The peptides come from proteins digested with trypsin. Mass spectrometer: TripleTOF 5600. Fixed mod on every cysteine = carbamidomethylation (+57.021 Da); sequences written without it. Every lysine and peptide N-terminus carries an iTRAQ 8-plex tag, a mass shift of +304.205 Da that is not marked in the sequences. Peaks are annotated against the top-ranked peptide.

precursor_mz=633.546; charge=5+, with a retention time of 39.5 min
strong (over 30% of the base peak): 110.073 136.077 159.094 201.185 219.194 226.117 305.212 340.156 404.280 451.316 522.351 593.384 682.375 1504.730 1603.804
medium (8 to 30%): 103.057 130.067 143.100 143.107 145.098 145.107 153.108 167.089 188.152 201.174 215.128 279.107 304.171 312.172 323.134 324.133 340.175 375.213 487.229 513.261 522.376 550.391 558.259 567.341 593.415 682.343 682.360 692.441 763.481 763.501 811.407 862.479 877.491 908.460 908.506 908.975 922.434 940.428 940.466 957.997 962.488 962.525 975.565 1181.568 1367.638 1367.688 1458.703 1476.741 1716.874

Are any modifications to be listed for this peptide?
Nope.

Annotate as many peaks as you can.
- imm(H), 110.073
- imm(Y), 136.077
- int PQ, 226.117
- intact tag, 305.212
- b1, 404.280
- y1, 451.316
- int PQNF, 487.229
- y2, 522.351
- b2, 567.341
- y3, 593.384
- b3, 682.375
- y5, 763.501
- b4, 811.407
- b13^2+, 908.460
- b5-H2O, 922.434
- b5, 940.466
- b14^2+, 957.997
- b9, 1367.688
- b10, 1504.730
- b11, 1603.804
- b12, 1716.874

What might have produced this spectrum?
VYDEELQEGHVLVVPQNFAVAAK, 0.99

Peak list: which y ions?
y1, y2, y3 and y5.